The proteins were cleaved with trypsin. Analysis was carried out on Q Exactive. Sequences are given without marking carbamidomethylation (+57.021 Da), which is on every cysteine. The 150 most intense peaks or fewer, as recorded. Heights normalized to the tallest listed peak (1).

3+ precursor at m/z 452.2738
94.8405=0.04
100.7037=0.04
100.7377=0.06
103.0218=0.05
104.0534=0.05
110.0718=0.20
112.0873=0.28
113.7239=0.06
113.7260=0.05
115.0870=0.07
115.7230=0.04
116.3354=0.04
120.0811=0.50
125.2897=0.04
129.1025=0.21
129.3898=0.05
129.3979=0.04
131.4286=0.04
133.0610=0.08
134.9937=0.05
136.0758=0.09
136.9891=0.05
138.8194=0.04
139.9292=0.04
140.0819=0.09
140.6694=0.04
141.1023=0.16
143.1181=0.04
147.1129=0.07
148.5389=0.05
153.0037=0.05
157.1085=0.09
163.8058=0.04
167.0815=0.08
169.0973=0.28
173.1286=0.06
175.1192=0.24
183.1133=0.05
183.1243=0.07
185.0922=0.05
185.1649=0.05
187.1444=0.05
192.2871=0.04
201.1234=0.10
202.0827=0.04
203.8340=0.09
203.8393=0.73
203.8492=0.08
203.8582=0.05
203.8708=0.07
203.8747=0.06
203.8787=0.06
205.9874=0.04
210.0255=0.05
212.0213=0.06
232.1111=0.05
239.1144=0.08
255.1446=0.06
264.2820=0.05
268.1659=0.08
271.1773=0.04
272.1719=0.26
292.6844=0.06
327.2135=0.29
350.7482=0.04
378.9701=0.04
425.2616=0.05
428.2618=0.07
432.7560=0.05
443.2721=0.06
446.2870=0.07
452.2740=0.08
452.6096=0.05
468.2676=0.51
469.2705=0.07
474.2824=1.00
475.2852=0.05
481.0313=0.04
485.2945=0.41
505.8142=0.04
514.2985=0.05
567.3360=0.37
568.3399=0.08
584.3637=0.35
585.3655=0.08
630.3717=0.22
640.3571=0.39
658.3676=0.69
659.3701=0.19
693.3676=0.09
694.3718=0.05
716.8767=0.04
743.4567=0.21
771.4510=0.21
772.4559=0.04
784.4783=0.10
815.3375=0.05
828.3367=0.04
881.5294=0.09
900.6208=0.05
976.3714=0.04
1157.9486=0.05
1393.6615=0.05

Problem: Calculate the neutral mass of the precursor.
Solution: Multiplying (m/z − 1.00728) by 3 gives a neutral mass of 1353.800 Da.

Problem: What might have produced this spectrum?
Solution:
#1 RAVFPSIVGRPR - 99%

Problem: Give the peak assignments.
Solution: y1 +R at 175.12, y2 +P at 272.17, y4 +GR at 485.29, y5 +V at 584.36, y5 2+ at 292.68, y7 +SI at 784.48, y8 +P at 881.53, b3 +RAV at 327.21, b4 +F at 474.28, b6 +PS at 658.37, b7 +I at 771.45, y1-H2O at 157.11, y2-NH3 at 255.14, y4-NH3 at 468.27, y5-NH3 at 567.34, y8-NH3 2+ at 432.76, b6-H2O at 640.36, a4 at 446.29, a6 at 630.37, a7 at 743.46, p 3+ at 452.27, PS-H2O internal at 167.08, SI-CO internal at 173.13, SI-H2O internal at 183.11, PS internal at 185.09, SI internal at 201.12, imm. R-NH3 at 112.09, imm. F at 120.08, p 3+ isotope at 452.61, y4-NH3 isotope at 469.27, b4 isotope at 475.29, y5-NH3 isotope at 568.34, y5 isotope at 585.37, b6 isotope at 659.37, b7 isotope at 772.46

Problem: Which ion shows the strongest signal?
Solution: The m/z 474.2824 peak is b4, meaning the first 4 residues (RAVF), charge 1+.